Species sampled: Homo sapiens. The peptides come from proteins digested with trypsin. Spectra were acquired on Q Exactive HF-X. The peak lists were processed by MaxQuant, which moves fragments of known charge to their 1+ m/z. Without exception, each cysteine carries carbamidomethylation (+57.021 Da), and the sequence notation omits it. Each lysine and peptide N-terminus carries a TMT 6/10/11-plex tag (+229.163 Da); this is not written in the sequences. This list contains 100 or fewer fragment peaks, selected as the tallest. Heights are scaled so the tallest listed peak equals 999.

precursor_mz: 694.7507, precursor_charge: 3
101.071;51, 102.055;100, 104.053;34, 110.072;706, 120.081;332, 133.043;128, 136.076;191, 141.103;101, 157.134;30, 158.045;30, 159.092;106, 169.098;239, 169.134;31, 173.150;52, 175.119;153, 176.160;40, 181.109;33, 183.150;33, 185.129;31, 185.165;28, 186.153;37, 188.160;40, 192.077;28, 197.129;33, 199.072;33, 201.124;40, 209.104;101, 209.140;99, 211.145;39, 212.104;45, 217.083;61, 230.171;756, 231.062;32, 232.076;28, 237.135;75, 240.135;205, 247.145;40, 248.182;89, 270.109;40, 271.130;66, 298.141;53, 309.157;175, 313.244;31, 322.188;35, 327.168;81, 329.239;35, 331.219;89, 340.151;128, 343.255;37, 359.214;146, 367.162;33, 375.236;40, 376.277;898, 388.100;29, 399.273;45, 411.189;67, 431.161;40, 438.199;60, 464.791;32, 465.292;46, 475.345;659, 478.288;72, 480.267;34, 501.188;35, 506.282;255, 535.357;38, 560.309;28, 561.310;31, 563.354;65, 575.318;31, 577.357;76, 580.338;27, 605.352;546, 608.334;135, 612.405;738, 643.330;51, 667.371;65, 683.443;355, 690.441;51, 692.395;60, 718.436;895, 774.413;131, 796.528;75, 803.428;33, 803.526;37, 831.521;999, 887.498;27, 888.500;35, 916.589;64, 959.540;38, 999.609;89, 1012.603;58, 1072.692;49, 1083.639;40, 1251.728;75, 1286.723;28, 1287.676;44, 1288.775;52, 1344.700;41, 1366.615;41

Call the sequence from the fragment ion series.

In neutral form, the 3+ precursor at m/z 694.7507 has a mass of 2081.230 Da.

y ladder, starting at 19.018 for water plus a proton, read from the C-terminus:
y1 376.277: +357.259 = K(+229.16)
y2 475.345: +99.068 = V
y3 612.405: +137.060 = H
y4 683.443: +71.038 = A
y5 796.528: +113.085 = L/I
y7 1012.603: +216.075 = a gap consistent with D + T, or E + S
y8 1083.639: +71.036 = A
y10 1251.728: +168.089 = a gap consistent with A + P
Remaining mass between the last y ion and MH+: 830.51 = a gap, not read here

The b ions, taken from the N-terminus, build up from a proton (1.007):
b1 359.214: +358.207 = E with the terminal +229.16
b2 506.282: +147.068 = F
b3 605.352: +99.070 = V
b4 718.436: +113.084 = L/I
b5 831.521: +113.085 = L/I
b7 999.609: +168.088 = a gap consistent with A + P
b? 1286.723: +287.114 = a gap consistent with T + W

Putting the steps together: EFVLL[168.088 Da]A[216.075 Da]LAHVK. This is not a full sequence. Read L as L or I.

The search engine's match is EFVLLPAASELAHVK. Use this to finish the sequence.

168.088 = PA (calculated 168.090)
216.075 = SE (calculated 216.075)
Whole peptide: calculated 2081.229 Da, measured 2081.230.

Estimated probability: 99%
Annotation: imm. E 102.055, imm. H 110.072, imm. F 120.081, int PA-CO 141.103, int LA-CO 157.134, int PA 169.098, int AH-CO 181.109, int LP-CO 183.150, int LA 185.129, int SE-H2O 199.072, int AH 209.104, int HV-CO 209.140, int LP 211.145, int SE 217.083, cleaved tag 230.171, int HV 237.135, int PAA 240.135, int FV 247.145, int LAH 322.188, int PAAS 327.168, a1 331.219, b1 359.214, y1 376.277, y2 475.345, a2 478.288, b2 506.282, a3 577.357, b3 605.352, y3 612.405, y4 683.443, a4 690.441, b4 718.436, y5 796.528, a5 803.526, b5 831.521, b7 999.609, y7 1012.603, y8 1083.639, y10 1251.728, b10 1286.723